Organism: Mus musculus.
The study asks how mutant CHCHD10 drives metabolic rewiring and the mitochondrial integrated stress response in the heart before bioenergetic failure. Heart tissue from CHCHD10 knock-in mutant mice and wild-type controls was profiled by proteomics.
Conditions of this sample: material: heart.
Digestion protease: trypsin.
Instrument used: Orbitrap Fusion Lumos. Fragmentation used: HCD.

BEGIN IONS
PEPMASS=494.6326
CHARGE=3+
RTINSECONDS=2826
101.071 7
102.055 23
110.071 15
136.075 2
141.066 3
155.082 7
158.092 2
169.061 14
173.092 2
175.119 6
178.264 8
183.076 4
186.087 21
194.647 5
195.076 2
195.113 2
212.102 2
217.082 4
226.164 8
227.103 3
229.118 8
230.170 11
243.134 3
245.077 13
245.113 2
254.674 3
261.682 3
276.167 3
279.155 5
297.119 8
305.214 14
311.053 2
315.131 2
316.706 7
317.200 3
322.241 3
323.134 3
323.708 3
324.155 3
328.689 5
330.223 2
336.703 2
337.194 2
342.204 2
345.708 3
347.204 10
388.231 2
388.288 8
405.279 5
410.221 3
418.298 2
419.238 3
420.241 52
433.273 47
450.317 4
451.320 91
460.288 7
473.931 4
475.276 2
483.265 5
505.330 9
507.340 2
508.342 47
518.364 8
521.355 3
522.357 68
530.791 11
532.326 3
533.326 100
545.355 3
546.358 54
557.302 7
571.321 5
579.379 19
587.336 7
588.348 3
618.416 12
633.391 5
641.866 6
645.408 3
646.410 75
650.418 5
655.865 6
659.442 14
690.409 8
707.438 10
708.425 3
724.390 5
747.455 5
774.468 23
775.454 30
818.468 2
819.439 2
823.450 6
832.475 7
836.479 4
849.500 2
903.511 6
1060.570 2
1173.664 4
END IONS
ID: (+304.21)-DLLEGQAK(+304.21), 99%
Modified residues: a TMTpro tag on the N-terminus and a TMTpro tag on K8; Matched intensity: 53%; Protein's organism: Mus musculus; Observed mass: 1480.876 Da
Annotation: y1 (451.320) | y1 2+ (226.164) | y2 (522.357) | y2 2+ (261.682) | y3 (650.418) | y4 (707.438) | y5 (836.479) | b1 (420.241) | b2 (533.326) | b3 (646.410) | b4 (775.454) | b5 (832.475) | y3-NH3 (633.391) | y3-NH3 2+ (317.200) | y4-NH3 (690.409) | y4-NH3 2+ (345.708) | y5-H2O (818.468) | a2 (505.330) | a3 (618.416) | a4 (747.455) | GQ-CO internal (158.092) | GQ internal (186.087) | LE internal (243.134) | EGQ-H2O internal (297.119) | EGQ internal (315.131) | imm Q (101.071) | imm E (102.055) | tag ion (305.214)
Further peaks fit a co-eluting peptide: (+304.21)-DHVYLQLHHLPPEQLATR, charge 5, m/z 495.08; its peaks: y1 (175.119) | y2 (276.167) | y3 (347.204) | y4 (460.288) | b2 (557.302) | y5 (588.348) | b6 (1060.570) | b7 (1173.664)